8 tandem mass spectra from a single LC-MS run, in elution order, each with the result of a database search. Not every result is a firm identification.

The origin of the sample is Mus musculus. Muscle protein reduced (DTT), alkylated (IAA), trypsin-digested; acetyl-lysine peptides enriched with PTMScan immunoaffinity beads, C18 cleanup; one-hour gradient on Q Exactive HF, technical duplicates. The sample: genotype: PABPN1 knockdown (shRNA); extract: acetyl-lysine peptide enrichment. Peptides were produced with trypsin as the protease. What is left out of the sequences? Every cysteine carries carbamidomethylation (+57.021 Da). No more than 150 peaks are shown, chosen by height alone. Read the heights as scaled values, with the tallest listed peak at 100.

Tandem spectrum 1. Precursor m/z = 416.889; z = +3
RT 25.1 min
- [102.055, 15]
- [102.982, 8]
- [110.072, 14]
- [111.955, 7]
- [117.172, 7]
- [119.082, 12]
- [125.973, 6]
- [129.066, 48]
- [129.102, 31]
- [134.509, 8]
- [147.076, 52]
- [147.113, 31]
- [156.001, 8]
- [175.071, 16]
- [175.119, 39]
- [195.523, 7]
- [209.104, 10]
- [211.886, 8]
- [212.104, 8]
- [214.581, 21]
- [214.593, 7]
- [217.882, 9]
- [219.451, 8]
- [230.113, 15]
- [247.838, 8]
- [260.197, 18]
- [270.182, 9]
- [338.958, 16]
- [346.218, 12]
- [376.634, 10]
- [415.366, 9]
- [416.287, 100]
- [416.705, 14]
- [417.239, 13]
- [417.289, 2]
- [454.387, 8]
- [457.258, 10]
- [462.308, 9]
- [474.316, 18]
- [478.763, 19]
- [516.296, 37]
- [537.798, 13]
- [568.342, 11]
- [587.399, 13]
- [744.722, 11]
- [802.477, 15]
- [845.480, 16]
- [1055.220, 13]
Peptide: SSTQEEIKK[Carbamyl]R (85%)
Modifications: carbamylation on K9; Species: Mus musculus
Assigned peaks:
mz,ion
175.12,y1
346.22,y2
474.32,y3
587.40,y4
845.48,y6
537.80,y8(2+)
175.07,b2
478.76,y7-NH3(2+)
147.08,a2
102.06,immonium E

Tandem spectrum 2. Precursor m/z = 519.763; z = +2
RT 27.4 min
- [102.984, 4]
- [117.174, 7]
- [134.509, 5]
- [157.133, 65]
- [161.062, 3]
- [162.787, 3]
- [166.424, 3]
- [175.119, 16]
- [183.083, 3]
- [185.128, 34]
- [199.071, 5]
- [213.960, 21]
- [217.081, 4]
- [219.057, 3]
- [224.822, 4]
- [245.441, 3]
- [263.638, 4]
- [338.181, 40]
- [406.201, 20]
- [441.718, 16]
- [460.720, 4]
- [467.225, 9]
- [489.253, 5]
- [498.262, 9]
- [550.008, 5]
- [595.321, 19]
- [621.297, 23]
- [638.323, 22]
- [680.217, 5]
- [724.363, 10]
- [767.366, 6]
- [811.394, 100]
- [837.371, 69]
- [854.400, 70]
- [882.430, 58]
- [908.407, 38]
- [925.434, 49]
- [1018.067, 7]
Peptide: IASEK[Carbamyl]EYR (85%)
Modifications: carbamylation on K5; Species: Mus musculus
Assigned peaks:
mz,ion
175.12,y1
338.18,y2
467.23,y3
638.32,y4
767.37,y5
854.40,y6
925.43,y7
185.13,b2
621.30,y4-NH3
837.37,y6-NH3
908.41,y7-NH3
157.13,a2
199.07,internal SE-H2O
217.08,internal SE

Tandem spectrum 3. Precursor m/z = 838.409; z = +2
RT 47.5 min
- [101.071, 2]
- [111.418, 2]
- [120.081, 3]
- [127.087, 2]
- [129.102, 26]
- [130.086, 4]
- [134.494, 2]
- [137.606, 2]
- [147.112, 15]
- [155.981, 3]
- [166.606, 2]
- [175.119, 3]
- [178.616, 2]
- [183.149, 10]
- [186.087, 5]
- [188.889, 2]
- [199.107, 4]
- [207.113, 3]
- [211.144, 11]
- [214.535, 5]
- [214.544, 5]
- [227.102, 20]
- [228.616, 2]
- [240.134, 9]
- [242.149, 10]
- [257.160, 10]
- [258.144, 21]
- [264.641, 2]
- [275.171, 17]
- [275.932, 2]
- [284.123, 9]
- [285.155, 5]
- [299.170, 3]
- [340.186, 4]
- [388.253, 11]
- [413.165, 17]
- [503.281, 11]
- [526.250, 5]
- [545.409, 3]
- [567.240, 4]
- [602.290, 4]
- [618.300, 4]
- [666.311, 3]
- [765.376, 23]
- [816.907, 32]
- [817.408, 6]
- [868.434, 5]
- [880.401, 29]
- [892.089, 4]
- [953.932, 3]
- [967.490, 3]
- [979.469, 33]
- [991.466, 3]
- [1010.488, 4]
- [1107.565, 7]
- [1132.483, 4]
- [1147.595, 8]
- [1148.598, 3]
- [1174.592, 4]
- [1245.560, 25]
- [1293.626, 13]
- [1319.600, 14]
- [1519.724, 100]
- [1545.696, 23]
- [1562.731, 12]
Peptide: IPEGEK[Acetyl]VDFDDIQK with an M+1 precursor (99%)
Modifications: acetylation on K6; Species: Mus musculus
Assigned peaks:
mz,ion
147.11,y1
275.17,y2
388.25,y3
503.28,y4
765.38,y6
880.40,y7
979.47,y8
211.14,b2
340.19,b3
526.25,b5
129.10,y1-H2O
130.09,y1-NH3
257.16,y2-H2O
258.14,y2-NH3
183.15,a2
284.12,internal PEG
413.17,internal PEGE
101.07,immonium Q
120.08,immonium F

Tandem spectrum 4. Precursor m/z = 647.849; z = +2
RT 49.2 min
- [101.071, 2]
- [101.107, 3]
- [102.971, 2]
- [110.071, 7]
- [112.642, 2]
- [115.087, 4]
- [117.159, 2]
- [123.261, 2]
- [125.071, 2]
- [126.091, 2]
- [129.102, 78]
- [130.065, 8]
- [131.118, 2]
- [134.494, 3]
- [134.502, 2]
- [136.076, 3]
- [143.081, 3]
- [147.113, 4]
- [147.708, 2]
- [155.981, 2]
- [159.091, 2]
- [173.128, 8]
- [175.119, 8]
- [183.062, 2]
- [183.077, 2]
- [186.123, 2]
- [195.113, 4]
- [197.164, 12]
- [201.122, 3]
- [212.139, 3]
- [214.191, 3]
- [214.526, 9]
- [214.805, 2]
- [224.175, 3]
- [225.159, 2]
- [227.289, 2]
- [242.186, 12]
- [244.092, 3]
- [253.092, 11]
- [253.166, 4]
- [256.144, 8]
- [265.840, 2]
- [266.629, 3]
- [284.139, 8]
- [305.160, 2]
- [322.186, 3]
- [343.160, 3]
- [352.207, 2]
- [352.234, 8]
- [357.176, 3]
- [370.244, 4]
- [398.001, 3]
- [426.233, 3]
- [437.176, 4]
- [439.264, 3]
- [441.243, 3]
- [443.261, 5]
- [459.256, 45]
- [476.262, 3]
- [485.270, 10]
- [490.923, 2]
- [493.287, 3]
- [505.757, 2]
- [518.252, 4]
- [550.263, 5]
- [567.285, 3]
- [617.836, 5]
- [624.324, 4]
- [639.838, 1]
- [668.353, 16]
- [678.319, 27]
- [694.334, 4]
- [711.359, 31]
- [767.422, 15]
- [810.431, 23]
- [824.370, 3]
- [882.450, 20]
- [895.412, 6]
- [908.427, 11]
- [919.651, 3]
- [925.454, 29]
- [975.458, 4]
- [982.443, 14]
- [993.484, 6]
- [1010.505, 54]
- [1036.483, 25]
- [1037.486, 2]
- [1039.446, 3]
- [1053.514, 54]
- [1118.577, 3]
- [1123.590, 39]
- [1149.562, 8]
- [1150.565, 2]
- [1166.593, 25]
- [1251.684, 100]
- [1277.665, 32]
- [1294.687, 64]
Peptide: KLQDVSMK[Carbamyl]FR (90%)
Modifications: carbamylation on K8; Species: Mus musculus
Assigned peaks:
mz,ion
175.12,y1
322.19,y2
493.29,y3
624.32,y4
711.36,y5
810.43,y6
925.45,y7
1053.51,y8
1166.59,y9
242.19,b2
370.24,b3
485.27,b4
305.16,y2-NH3
476.26,y3-NH3
694.33,y5-NH3
908.43,y7-NH3
1036.48,y8-NH3
518.25,y8-H2O(2+)
1149.56,y9-NH3
224.18,b2-H2O
225.16,b2-NH3
352.23,b3-H2O
101.11,a1
214.19,a2
1294.69,parent
343.16,internal QDV
357.18,internal LQD
101.07,immonium Q
1037.49,y8-NH3 M+1
1150.57,y9-NH3 M+1

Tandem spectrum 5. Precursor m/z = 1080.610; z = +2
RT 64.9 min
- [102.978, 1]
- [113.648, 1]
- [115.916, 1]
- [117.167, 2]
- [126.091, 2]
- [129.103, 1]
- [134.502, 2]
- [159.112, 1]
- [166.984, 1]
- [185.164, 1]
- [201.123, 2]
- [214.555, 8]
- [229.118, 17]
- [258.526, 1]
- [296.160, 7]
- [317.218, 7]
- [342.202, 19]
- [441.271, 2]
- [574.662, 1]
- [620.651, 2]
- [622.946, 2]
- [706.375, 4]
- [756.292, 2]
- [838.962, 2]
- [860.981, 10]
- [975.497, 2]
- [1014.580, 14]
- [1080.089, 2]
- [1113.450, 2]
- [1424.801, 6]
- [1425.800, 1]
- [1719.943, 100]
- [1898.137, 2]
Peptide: VELVPPTPAEIPTAIQSVK[Carbamyl]K (25%) or VELVPPTPAEIPTAIQSVKK[Carbamyl] (10%)
The doubt is over which residue is modified.
Assigned peaks (best match):
mz,ion
1014.58,y9
1424.80,y13
1719.94,y16
229.12,b2
342.20,b3
441.27,b4
129.10,y1-H2O
201.12,a2
296.16,internal PPT
1425.80,y13 M+1

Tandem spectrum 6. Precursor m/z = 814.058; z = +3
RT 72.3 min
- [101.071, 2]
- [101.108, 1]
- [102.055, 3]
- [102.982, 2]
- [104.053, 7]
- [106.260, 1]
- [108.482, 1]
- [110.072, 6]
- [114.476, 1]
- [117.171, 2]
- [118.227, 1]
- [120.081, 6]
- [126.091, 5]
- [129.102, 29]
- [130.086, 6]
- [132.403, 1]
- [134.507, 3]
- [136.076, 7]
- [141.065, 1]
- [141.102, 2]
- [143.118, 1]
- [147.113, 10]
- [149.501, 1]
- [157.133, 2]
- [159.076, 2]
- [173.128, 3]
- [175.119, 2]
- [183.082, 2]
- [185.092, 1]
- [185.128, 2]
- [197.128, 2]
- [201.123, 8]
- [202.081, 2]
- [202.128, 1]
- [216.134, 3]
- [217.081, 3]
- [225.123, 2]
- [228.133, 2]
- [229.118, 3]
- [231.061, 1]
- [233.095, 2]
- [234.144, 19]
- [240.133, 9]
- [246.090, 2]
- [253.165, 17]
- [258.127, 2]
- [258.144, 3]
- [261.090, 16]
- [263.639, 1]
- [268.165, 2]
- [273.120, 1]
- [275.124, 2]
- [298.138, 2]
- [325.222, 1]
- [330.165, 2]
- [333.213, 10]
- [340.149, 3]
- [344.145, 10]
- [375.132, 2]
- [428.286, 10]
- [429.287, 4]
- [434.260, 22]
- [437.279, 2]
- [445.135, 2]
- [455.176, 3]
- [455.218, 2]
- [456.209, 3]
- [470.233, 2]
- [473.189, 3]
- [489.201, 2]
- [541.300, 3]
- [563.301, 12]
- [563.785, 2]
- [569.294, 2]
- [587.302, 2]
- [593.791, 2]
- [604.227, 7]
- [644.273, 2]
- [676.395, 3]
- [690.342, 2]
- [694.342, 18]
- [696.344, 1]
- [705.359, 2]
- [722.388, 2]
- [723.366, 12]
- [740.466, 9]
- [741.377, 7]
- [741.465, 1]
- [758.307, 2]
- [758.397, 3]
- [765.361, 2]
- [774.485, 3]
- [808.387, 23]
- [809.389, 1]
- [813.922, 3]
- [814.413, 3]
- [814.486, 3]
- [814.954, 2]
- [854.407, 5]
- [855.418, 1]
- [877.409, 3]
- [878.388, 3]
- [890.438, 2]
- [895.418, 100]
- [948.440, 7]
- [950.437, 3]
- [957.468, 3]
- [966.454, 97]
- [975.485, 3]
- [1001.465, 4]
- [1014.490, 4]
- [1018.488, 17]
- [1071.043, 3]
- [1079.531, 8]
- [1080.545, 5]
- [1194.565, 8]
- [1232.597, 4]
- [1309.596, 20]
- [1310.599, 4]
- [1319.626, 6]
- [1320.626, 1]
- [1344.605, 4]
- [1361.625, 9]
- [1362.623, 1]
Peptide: EKSELK[Carbamyl]MEIDDLASNMETVSK (90%)
Modifications: carbamylation on K6; Species: Mus musculus
Assigned peaks:
mz,ion
147.11,y1
234.14,y2
333.21,y3
434.26,y4
563.30,y5
694.34,y6
808.39,y7
895.42,y8
966.45,y9
1079.53,y10
1194.57,y11
1309.60,y12
258.14,b2
587.30,b5
758.40,b6
1018.49,b8
1361.63,b11
129.10,y1-H2O
130.09,y1-NH3
216.13,y2-H2O
877.41,y8-H2O
878.39,y8-NH3
948.44,y9-H2O
240.13,b2-H2O
456.21,b4-H2O
569.29,b5-H2O
741.38,b6-NH3
1001.47,b8-NH3
1344.61,b11-NH3
102.06,a1
141.07,internal AS-H2O
157.13,internal LA-CO
159.08,internal AS
173.13,internal TV-CO
185.13,internal LA
201.12,internal TV
202.08,internal SN
217.08,internal SE
229.12,internal ID
231.06,internal DD
233.10,internal ME-CO
246.09,internal NM
261.09,internal ME
273.12,internal ASN
330.17,internal SEL
344.15,internal IDD
375.13,internal NME
473.19,internal EIDD
489.20,internal MEID
101.11,immonium K
104.05,immonium M
202.13,internal TV M+1
809.39,y7 M+1
1310.60,y12 M+1
1362.62,b11 M+1

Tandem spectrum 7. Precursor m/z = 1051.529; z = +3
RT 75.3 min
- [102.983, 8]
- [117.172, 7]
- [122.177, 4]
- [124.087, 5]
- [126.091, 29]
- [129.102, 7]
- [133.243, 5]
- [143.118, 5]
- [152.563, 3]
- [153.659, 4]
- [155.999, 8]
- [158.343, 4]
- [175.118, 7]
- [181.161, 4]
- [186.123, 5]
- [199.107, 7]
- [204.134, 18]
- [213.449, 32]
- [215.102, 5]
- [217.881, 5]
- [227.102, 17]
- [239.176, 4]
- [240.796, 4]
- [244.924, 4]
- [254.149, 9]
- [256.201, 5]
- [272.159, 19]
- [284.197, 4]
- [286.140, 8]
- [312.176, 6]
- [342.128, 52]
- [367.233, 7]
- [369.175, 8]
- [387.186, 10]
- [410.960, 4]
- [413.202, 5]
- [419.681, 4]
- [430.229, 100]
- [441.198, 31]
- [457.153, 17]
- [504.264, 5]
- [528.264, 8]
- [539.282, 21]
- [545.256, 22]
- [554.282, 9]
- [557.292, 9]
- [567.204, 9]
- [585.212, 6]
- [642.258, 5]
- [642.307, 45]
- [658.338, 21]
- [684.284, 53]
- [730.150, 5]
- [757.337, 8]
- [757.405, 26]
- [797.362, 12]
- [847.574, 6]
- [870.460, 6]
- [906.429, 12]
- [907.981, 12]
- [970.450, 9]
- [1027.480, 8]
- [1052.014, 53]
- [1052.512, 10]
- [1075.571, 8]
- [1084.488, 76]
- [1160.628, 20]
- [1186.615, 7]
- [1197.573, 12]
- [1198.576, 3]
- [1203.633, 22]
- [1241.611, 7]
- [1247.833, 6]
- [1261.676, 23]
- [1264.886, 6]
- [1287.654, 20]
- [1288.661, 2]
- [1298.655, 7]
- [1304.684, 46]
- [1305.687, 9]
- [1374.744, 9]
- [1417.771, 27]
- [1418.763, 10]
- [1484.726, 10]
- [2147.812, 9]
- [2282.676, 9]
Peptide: GDITK[Acetyl]LEVDAIVN[Deamidated]AANSSLLGGGGVDGCIHR with an M+1 precursor (35%) or GDITK[Acetyl]LEVDAIVNAAN[Deamidated]SSLLGGGGVDGCIHR with an M+1 precursor (35%) or GDITK[Acetyl]LEVDAIVNAANSSLLGGGGVDGCIHR with an M+2 precursor (20%)
Either deamidation, or the instrument picked a heavier isotope.
Species: Mus musculus
Assigned peaks (best match):
mz,ion
175.12,y1
312.18,y2
642.31,y5
757.34,y6
970.45,y9
1027.48,y10
1084.49,y11
1197.57,y12
1484.73,y15
1241.61,y25(2+)
286.14,b3
387.19,b4
557.29,b5
369.18,b4-H2O
539.28,b5-H2O
284.20,internal AIV
126.09,immonium K(ac)-NH3
143.12,immonium K(ac)
1198.58,y12 M+1

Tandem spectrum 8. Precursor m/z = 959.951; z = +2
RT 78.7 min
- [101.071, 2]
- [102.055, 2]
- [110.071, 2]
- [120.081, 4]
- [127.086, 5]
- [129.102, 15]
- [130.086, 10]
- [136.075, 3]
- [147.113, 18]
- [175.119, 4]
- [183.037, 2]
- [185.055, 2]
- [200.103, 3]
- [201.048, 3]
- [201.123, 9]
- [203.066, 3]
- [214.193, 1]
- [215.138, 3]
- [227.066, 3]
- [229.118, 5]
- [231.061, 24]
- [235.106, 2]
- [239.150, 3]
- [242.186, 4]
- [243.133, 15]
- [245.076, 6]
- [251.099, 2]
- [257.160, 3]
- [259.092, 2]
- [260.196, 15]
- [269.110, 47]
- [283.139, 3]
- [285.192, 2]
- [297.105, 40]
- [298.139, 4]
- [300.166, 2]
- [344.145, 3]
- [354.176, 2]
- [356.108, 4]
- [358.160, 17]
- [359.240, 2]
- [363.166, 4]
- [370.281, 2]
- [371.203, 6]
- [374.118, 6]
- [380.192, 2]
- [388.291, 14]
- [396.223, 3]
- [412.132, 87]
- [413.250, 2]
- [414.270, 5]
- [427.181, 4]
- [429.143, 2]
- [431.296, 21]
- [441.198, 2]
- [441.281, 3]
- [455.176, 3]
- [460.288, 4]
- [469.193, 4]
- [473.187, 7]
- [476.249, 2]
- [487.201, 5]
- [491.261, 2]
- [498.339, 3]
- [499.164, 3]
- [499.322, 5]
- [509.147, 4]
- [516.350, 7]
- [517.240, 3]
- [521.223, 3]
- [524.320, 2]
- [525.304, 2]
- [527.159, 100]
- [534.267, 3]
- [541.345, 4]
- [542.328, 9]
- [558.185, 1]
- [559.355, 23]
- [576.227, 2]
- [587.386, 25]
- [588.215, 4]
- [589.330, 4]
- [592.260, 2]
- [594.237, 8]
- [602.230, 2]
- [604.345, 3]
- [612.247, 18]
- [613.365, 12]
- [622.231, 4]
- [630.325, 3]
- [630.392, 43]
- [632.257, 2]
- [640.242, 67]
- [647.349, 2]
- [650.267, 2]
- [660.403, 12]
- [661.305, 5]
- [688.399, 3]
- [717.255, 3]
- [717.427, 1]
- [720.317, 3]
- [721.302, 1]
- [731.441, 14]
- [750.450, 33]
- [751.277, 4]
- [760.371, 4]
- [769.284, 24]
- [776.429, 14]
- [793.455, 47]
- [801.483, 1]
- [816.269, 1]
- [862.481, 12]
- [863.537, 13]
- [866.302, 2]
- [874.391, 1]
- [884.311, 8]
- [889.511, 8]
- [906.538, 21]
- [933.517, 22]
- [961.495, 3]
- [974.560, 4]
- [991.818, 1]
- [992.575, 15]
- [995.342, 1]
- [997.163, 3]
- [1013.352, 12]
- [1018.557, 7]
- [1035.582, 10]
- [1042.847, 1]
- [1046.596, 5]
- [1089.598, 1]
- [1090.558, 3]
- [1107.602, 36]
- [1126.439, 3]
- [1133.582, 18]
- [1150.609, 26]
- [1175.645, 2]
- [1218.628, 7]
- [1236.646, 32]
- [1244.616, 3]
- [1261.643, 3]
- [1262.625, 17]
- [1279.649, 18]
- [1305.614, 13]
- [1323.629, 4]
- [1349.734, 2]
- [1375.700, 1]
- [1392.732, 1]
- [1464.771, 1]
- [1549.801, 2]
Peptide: no reliable match